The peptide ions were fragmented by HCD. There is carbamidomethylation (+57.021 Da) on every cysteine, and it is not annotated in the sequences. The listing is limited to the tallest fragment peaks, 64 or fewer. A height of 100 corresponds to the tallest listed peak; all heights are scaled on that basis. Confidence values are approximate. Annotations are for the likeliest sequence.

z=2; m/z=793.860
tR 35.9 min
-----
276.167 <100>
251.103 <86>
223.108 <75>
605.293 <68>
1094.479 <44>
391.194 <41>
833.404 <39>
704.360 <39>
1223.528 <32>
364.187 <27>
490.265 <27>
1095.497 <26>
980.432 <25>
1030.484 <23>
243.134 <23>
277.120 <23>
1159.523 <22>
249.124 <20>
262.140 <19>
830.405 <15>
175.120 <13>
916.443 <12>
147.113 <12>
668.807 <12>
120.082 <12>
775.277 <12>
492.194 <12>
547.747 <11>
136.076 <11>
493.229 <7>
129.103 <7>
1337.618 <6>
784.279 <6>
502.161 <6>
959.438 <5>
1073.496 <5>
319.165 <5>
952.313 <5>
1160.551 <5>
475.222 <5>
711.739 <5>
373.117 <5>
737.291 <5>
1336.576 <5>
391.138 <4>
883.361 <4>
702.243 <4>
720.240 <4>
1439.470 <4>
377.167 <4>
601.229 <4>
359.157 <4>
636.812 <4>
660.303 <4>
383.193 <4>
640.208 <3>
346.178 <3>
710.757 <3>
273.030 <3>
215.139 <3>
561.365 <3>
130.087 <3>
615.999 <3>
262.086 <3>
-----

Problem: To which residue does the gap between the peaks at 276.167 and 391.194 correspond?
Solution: It works out to 115.027, which fits aspartate (D) (residue mass 115.027).

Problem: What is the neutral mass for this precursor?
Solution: 1585.705 Da = 2 × (m/z − 1.00728).

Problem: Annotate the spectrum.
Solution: 175.120 [y1], 276.167 [y2], 391.194 [y3], 490.265 [y4], 605.293 [y5], 704.360 [y6], 833.404 [y7], 980.432 [y8], 1094.479 [y9], 547.747 [y9 2+], 1223.528 [y10], 668.807 [y11 2+], 251.103 [b2], 364.187 [b3], 493.229 [b4], 883.361 [b7], 916.443 [y8-CH4SO], 1030.484 [y9-CH4SO], 1159.523 [y10-CH4SO], 636.812 [y11-CH4SO 2+], 660.303 [y11-NH3 2+], 346.178 [b3-H2O], 475.222 [b4-H2O], 737.291 [b6-NH3], 223.108 [a2], 215.139 [int LE-CO], 243.134 [int LE], 262.086 [int NM[+15.9949]], 136.076 [imm(Y)]

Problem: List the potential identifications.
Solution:
* SYLENM[+15.9949]EVDVDTR [99%]

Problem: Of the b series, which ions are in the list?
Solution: b2, b3, b4 and b7.

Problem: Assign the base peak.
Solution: You are looking at y2 at m/z 276.167, which corresponds to the last 2 residues (TR), charge 1+.

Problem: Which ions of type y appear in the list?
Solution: y1, y2, y3, y4, y5, y6, y7, y8, y9, y10 and y11.